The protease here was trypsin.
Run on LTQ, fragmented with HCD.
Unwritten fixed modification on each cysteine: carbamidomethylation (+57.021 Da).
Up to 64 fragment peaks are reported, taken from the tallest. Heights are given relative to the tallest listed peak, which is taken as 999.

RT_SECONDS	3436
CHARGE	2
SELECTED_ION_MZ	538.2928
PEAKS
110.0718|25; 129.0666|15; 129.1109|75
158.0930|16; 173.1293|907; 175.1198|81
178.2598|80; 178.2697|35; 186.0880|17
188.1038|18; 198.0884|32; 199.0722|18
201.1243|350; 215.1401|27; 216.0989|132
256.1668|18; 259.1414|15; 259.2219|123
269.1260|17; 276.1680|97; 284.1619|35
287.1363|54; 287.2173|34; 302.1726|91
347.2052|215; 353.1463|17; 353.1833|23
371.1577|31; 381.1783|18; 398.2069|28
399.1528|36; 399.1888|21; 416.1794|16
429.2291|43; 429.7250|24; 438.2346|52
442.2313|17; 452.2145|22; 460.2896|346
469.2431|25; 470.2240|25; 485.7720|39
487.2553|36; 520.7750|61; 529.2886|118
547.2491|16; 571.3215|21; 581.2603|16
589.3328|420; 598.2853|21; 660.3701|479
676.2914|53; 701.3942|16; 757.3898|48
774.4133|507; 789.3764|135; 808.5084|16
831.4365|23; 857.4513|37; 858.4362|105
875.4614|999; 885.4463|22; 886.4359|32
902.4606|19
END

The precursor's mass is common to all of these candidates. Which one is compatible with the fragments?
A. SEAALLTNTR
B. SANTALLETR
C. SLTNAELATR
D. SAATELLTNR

C, i.e. SLTNAELATR. Match counts for b and y ions: 2 for A, 2 for B, 12 for C and 1 for D.

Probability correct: 0.99
Ion assignments: y1 at 175.1198, y2 at 276.1680, y3 at 347.2052, y4 at 460.2896, y5 at 589.3328, y6 at 660.3701, y7 at 774.4133, y8 at 875.4614, y8++ at 438.2346, b2 at 201.1243, b3 at 302.1726, b5 at 487.2553, y1-NH3 at 158.0930, y2-NH3 at 259.1414, y5-H2O at 571.3215, y7-NH3 at 757.3898, y8-H2O at 857.4513, y8-NH3 at 858.4362, y8-H2O++ at 429.2291, y8-NH3++ at 429.7250, y9-H2O++ at 485.7720, b3-H2O at 284.1619, b4-H2O at 398.2069, b4-NH3 at 399.1888, b5-H2O at 469.2431, b5-NH3 at 470.2240, b6-H2O at 598.2853, a2 at 173.1293, prec-H2O++ at 529.2886, int NA at 186.0880, int TN-CO at 188.1038, int TN-H2O at 198.0884, int LT at 215.1401, int TN at 216.0989, int TNA-H2O at 269.1260, int TNA at 287.1363, int TNAE at 416.1794